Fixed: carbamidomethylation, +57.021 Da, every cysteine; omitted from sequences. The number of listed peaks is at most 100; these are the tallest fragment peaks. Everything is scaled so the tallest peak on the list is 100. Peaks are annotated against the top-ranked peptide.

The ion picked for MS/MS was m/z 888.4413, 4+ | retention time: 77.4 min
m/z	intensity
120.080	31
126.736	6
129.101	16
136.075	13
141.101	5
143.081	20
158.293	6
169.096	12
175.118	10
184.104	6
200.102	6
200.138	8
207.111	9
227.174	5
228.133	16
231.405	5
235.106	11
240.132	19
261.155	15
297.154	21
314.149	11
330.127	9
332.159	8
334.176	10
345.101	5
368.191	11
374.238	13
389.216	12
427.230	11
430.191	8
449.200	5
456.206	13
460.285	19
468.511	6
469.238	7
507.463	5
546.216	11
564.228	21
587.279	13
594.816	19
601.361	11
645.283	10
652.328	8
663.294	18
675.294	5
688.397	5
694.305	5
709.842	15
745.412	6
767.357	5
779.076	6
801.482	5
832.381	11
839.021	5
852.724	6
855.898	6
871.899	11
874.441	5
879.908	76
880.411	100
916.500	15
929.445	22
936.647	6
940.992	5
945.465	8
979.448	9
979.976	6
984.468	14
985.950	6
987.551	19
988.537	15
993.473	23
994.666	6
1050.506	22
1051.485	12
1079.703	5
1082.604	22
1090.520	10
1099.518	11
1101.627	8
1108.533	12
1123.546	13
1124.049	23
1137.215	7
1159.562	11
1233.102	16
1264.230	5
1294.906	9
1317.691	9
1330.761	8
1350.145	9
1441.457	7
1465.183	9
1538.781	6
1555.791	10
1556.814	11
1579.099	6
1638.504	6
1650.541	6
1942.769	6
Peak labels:
imm. F	120.080
imm. Y	136.075
b1	143.081
y1	175.118
PAQ internal	297.154
PAQA internal	368.191
FIQ internal	389.216
QATE internal	430.191
y4	460.285
PAQAT internal	469.238
y11^2	594.816
y12^2	652.328
y13^2	709.842
y7	745.412
y14^2	767.357
y16^2	879.908
y16^2 isotope	880.411
y17^2	929.445
y18-18^2	984.468
y18^2	993.473
y20^2	1123.546
y20^2 isotope	1124.049
Putative peptide: [Carbamyl]-VLPAQATEYAFAFIQVPQDDDARTDAVDSVVR
Confidence: 90%
Modifications: carbamylation on the N-terminus
Explained intensity: 39%

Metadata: Species sampled: Homo sapiens. Sample conditions: clinical group: histologically normal; time: fetal; material: testis; extract: basic reversed-phase peptide fractionation; method: basic reversed-phase fractionation, LTQ Orbitrap Elite; fraction: 19. Protein cleavage by trypsin. Acquired with HCD fragmentation.